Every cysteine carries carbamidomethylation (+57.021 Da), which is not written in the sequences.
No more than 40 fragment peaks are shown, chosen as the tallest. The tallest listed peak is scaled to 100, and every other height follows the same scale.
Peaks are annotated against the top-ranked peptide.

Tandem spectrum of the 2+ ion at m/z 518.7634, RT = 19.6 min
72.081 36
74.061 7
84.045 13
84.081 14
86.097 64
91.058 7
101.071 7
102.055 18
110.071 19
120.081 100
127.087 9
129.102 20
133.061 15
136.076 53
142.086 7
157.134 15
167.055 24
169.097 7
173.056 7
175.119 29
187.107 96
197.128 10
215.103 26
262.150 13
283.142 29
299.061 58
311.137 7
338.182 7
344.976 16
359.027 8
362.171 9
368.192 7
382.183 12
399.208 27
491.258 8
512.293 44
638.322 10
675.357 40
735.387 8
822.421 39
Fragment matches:
72.081,V immonium
86.097,L/I immonium
110.071,H immonium
120.081,F immonium
136.076,Y immonium
175.119,y1
187.107,a2
215.103,b2
262.150,y2
283.142,internal FY-CO
311.137,internal FY
338.182,y5²⁺
362.171,b3
382.183,y3-NH3
399.208,y3
512.293,y4
638.322,b5
675.357,y5
822.421,y6
Suggested sequence: DVFYLHSR
How sure: very high
Modified residues: none; Calculated monoisotopic mass: 1035.5138 Da; Matched intensity: 70%; Neutral mass: 1035.512 Da

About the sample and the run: Protein digestion was performed with trypsin. Recorded with HCD fragmentation (instrument: Q Exactive HF).